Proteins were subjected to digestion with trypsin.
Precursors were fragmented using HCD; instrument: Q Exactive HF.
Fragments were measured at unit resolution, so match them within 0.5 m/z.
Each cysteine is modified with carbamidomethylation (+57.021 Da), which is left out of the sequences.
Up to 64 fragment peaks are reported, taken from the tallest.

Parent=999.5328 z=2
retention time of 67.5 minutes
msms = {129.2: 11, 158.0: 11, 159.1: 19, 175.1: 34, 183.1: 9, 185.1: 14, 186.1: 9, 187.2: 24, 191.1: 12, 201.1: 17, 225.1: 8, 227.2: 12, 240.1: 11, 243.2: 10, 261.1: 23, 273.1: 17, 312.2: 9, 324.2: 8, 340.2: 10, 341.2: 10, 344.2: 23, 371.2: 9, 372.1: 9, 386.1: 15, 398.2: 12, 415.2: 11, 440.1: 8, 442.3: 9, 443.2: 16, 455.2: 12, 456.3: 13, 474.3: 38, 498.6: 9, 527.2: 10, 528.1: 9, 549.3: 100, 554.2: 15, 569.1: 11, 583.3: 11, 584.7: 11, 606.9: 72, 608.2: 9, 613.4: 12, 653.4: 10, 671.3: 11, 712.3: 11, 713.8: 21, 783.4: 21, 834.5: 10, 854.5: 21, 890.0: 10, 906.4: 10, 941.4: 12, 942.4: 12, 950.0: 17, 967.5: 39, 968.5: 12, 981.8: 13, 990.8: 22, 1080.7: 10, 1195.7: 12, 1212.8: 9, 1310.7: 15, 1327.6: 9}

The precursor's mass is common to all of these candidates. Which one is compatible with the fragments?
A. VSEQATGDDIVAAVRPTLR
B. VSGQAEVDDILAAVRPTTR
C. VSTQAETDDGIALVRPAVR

B (VSGQAEVDDILAAVRPTTR).

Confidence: confident
Identified fragments: y1-NH3 (158.0), a2 (159.1), y1 (175.1), b2 (187.2), a4 (344.2), b4 (372.1), a5 (415.2), b5 (443.2), y4-H2O (456.3), y4 (474.3), y10^2+ (549.3), b6-H2O (554.2), y11^2+ (606.9), y5-NH3 (613.4), b7-H2O (653.4), b7 (671.3), y7-NH3 (783.4), y8-NH3 (854.5), y18^2+ (950.0), y9-NH3 (967.5), y9-NH3 13C (968.5), precursor-H2O^2+ (990.8), y10-NH3 (1080.7), y11-NH3 (1195.7), y11 (1212.8), y12 (1327.6)